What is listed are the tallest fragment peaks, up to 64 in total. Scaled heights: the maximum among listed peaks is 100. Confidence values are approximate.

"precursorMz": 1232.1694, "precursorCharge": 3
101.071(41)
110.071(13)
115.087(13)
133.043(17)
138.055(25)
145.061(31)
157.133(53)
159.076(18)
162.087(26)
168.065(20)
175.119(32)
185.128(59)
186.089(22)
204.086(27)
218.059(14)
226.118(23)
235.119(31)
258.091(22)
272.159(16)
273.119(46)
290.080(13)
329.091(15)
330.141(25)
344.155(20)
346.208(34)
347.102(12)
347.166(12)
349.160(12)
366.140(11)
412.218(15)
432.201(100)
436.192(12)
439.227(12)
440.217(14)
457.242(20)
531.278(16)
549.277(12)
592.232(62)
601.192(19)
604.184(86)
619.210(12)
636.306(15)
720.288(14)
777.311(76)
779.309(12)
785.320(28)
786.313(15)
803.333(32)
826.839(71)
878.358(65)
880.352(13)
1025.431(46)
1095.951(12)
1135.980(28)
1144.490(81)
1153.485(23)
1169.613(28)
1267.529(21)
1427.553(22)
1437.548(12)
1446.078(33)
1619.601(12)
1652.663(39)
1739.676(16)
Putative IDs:
#1 LASGQGC[Carbamidomethyl]EPC[Carbamidomethyl]AC[Carbamidomethyl]DPHNSLSPQC[Carbamidomethyl]NQFTGQC[Carbamidomethyl]PC[Carbamidomethyl]R with an M+1 precursor, highly likely
Modified residues: carbamidomethylation on C7, carbamidomethylation on C10, carbamidomethylation on C12, carbamidomethylation on C22, carbamidomethylation on C29 and carbamidomethylation on C31; Explained intensity: 81%; Cleavages seen: 16 of 31; Protein match: Laminin subunit beta-3 (LAMB3, Q13751); Residues: 472-503; Protein's organism: Homo sapiens; Precursor neutral mass: 3693.486 Da (M+1 peak)
Peak assignments: {"Q immonium": 101.071, "H immonium": 110.071, "C(cam) immonium": 133.043, "internal SG": 145.061, "a2": 157.133, "internal AS": 159.076, "y1": 175.119, "b2": 185.128, "internal GQ": 186.089, "internal GC[Carbamidomethyl]": 218.059, "internal PQ": 226.118, "internal PH": 235.119, "internal PC[Carbamidomethyl]": 258.091, "b3": 272.159, "internal SGQ": 273.119, "internal C[Carbamidomethyl]E": 290.080, "internal GC[Carbamidomethyl]E-H2O": 329.091, "internal SGQG": 330.141, "internal ASGQ": 344.155, "internal GC[Carbamidomethyl]E": 347.102, "internal PHN": 349.160, "y3": 432.201, "internal PHNS": 436.192, "b5-H2O": 439.227, "b5-NH3": 440.217, "b5": 457.242, "internal PHNSL": 549.277, "y4": 592.232, "internal PC[Carbamidomethyl]AC[Carbamidomethyl]D": 604.184, "internal PHNSLS": 636.306, "y5": 720.288, "y6": 777.311, "b8-H2O": 785.320, "b8-NH3": 786.313, "b8": 803.333, "y13^2": 826.839, "y7": 878.358, "y8": 1025.431, "y19-NH3^2": 1135.980, "y19^2": 1144.490, "y9": 1153.485, "y10": 1267.529, "y11": 1427.553, "y24^2": 1446.078, "y13": 1652.663}

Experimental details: Organism: Homo sapiens. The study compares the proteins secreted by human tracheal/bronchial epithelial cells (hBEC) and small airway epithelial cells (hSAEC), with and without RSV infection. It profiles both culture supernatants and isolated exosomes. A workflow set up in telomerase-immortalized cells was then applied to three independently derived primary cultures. Digestion protease: trypsin. Ion dissociation was performed by HCD.